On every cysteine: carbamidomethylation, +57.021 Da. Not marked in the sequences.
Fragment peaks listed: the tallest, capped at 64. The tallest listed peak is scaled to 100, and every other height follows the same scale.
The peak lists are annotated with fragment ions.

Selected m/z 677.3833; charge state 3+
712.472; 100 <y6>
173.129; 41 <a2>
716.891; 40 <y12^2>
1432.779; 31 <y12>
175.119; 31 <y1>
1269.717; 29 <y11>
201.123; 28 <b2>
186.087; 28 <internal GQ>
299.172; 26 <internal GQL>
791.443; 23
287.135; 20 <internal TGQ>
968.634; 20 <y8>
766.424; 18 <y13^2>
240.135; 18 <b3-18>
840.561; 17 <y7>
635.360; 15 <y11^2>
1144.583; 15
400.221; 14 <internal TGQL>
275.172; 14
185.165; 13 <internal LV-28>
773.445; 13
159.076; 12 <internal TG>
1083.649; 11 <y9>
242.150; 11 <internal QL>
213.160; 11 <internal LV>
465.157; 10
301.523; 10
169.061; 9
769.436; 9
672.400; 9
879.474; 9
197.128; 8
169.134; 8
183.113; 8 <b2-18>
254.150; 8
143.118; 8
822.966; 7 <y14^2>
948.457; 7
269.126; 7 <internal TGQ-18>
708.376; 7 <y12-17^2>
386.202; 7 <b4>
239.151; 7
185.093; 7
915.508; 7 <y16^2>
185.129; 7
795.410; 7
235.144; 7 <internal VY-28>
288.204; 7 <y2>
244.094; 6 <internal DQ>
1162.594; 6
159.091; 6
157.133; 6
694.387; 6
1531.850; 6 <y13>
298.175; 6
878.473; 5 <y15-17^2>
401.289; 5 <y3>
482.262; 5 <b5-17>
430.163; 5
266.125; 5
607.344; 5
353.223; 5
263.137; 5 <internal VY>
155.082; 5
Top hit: VTGQLVYGEDQKPLTLLR
Chance of being right: 99%
Not ruled out: none in contention
Mods: none; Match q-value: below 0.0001

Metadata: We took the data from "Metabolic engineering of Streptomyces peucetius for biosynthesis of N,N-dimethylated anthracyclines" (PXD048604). Species of origin: Streptomyces peucetius subsp. caesius. Enzymatic digestion was performed using trypsin. Mass spectrometer: Q Exactive HF. Fragmentation method: HCD.